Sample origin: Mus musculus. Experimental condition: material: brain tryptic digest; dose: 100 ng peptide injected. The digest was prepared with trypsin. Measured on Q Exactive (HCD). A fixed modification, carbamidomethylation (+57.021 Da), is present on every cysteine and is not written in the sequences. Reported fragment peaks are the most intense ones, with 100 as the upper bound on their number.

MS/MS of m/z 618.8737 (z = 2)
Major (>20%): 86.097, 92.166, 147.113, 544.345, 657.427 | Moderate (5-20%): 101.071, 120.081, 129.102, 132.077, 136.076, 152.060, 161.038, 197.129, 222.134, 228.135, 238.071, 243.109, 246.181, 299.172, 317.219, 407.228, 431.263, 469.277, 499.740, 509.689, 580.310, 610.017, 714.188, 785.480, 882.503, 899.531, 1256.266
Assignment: [Gln->pyro-Glu]-QLLNQILNAVK (confident)
Mods: cyclisation to pyroglutamate on the N-terminus; Molecular formula: C56H97N15O16; Calculated mass: 1235.7238 Da; Precursor mass error: +7.3 ppm; Share of listed intensity explained: 68%; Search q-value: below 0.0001; Source protein: Brefeldin A-inhibited guanine nucleotide-exchange protein 3 (Arfgef3, Q3UGY8); Location: 92-102; Species: Mus musculus; Precursor neutral mass: 1235.733 Da
Peak annotations:
86.097,imm. L/I
101.071,imm. Q
129.102,y1-H2O
147.113,y1
197.129,a2
228.135,LN internal
243.109,NQ internal
246.181,y2
299.172,LNA internal
317.219,y3
431.263,y4
469.277,LLNQ internal
544.345,y5
580.310,b5
657.427,y6
785.480,y7
882.503,y8-NH3
899.531,y8